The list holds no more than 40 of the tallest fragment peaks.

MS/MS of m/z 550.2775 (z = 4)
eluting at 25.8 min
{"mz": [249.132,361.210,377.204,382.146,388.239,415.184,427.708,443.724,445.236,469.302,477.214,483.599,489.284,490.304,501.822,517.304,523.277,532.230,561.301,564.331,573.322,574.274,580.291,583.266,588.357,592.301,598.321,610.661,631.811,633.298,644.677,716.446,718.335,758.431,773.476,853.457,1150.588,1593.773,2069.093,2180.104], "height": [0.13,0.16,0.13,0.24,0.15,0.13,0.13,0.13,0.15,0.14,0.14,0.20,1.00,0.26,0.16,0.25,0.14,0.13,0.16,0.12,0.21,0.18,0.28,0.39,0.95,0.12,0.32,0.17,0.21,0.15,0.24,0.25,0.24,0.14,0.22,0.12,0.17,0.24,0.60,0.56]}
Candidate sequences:
* EHDIEKHFEPYGKVTNVR | 90%
Modified residues: none | Molecular formula: C98H148N28O30 | Calculated monoisotopic mass: 2197.0916 Da | Matched intensity: 52% | Bond coverage: 10 of 17 | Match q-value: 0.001 | Precursor neutral mass: 2197.081 Da
Fragment ions: 382.146 b3 | 388.239 y3 | 477.214 b4-H2O | 489.284 y4 | 517.304 y9^2 | 574.274 b9-H2O^2 | 583.266 b9^2 | 588.357 y5 | 631.811 b10^2 | 644.677 y16^3 | 716.446 y6 | 773.476 y7 | 1593.773 b13-NH3 | 2069.093 y17

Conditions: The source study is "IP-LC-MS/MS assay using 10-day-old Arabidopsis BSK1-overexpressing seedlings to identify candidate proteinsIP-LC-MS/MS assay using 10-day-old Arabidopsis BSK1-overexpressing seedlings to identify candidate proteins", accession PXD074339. The analysed material came from Arabidopsis thaliana. enzyme=trypsin. The fragmentation method was CID, and the measurements were made on timsTOF Pro.